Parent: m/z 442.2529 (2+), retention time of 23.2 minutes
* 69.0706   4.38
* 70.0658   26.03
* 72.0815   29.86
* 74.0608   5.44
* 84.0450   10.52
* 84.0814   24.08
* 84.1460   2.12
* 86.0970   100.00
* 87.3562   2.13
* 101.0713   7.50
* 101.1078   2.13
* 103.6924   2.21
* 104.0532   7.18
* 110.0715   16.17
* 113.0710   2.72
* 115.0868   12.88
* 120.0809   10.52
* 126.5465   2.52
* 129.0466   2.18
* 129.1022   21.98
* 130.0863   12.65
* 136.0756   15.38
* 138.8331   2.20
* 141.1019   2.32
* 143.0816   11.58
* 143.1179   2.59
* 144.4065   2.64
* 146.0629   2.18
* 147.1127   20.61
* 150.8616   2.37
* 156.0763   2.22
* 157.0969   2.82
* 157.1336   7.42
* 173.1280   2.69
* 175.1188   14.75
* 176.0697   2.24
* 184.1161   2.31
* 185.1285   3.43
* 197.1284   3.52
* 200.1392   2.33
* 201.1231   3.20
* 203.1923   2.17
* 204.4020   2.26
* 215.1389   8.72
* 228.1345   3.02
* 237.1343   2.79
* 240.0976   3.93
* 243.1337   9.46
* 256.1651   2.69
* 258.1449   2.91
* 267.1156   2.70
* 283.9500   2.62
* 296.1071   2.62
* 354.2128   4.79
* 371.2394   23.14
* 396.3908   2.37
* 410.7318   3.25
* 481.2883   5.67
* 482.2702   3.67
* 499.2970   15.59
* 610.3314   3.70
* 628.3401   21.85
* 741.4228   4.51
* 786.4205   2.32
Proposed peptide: AAIEQPVR
Confidence: 0.99
Competing matches: none in contention
Modifications: none
Error: -1.2 ppm
From protein: Transmembrane 9 superfamily member (tm9sf5, A0A671UV79)
Residues: 503-510
Organism: Sparus aurata
Order taken from the database: P6-V7
Fragment matches:
Imm-P: 70.0658
Imm-V: 72.0815
Imm-E-H2O: 84.0450
Imm-L/I: 86.0970
Imm-Q: 101.0713
a2: 115.0868
b2: 143.0816
internal-AI-CO: 157.1336
y1: 175.1188
internal-AI: 185.1285
internal-PV: 197.1284
internal-IE-CO: 215.1389
internal-IE: 243.1337
b3: 256.1651
y3-NH3: 354.2128
y3: 371.2394
y4-H2O: 481.2883
y4-NH3: 482.2702
y4: 499.2970
y5: 628.3401
y6: 741.4228

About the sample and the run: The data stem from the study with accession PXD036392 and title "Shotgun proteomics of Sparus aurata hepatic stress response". The sample comes from Sparus aurata. Peptides were generated by digestion with trypsin. Instrument: Q Exactive.